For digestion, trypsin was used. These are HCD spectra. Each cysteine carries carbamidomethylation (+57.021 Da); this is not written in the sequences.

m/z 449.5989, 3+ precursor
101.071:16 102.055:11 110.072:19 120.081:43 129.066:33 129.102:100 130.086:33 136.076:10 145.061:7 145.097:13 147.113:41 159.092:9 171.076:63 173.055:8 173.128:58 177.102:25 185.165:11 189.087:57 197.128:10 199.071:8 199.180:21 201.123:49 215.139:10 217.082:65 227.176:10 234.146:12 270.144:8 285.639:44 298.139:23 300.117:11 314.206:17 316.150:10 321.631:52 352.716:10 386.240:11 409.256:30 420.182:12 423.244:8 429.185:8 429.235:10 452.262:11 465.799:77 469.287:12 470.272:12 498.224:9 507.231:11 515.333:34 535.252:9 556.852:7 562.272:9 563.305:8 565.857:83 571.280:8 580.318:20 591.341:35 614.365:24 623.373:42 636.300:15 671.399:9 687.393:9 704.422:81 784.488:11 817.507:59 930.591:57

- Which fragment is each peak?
  - 129.102: y1-H2O
- 130.086: y1-NH3
- 147.113: y1
- 173.128: int(TV-CO)
- 189.087: a2
- 199.071: b2-H2O
- 199.180: int(LI-CO)
- 201.123: int(TV)
- 217.082: b2
- 227.176: int(LI)
- 298.139: int(DTV-H2O)
- 300.117: b3-H2O
- 314.206: int(TVL)
- 316.150: int(DTV)
- 352.716: y5(2+)
- 409.256: y6(2+)
- 429.235: int(DTVL)
- 465.799: y7(2+)
- 515.333: y8(2+)
- 556.852: y9-H2O(2+)
- 565.857: y9(2+)
- 591.341: y4
- 614.365: y10-H2O(2+)
- 623.373: y10(2+)
- 687.393: y5-NH3
- 704.422: y5
- 817.507: y6
- 930.591: y7

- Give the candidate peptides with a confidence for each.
  TDTVLILCRKK, 0.99

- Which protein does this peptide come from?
  Calcyclin-binding protein (CACYBP, Q9HB71), residues 147 to 157.

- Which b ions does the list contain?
  b2.